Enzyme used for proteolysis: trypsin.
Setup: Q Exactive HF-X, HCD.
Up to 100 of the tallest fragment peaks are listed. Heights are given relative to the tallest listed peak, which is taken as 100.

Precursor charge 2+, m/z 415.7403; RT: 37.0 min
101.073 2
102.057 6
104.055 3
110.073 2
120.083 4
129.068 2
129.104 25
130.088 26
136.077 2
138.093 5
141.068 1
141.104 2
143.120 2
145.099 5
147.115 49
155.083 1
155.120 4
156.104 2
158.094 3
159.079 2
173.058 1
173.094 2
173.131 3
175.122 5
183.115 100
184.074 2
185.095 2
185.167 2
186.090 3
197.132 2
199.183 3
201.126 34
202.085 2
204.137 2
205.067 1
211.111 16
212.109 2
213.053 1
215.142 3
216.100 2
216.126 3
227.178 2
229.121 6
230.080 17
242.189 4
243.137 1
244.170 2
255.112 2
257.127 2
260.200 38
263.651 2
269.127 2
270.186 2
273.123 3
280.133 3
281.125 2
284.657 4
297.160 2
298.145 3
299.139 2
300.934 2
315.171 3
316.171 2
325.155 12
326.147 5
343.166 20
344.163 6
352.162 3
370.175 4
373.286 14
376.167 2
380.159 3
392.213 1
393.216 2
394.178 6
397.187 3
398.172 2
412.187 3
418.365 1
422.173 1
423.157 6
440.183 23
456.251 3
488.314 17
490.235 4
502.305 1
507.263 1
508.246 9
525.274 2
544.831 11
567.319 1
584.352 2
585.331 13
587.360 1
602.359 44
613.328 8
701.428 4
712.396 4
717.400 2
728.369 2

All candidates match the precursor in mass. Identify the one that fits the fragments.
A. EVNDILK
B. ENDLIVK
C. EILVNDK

A. Tally of matched b and y ions: 8 for A, 2 for B and 3 for C.

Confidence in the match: 99%
Fragment ions:
- 147.115: y1
- 260.200: y2
- 373.286: y3
- 488.314: y4
- 602.359: y5
- 701.428: y6
- 229.121: b2
- 343.166: b3
- 129.104: y1-H2O
- 130.088: y1-NH3
- 242.189: y2-H2O
- 584.352: y5-H2O
- 585.331: y5-NH3
- 211.111: b2-H2O
- 325.155: b3-H2O
- 440.183: b4-H2O
- 102.057: a1
- 201.126: a2
- 315.171: a3
- 199.183: internal IL-CO
- 202.085: internal ND-CO
- 227.178: internal IL
- 230.080: internal ND
- 456.251: internal NDIL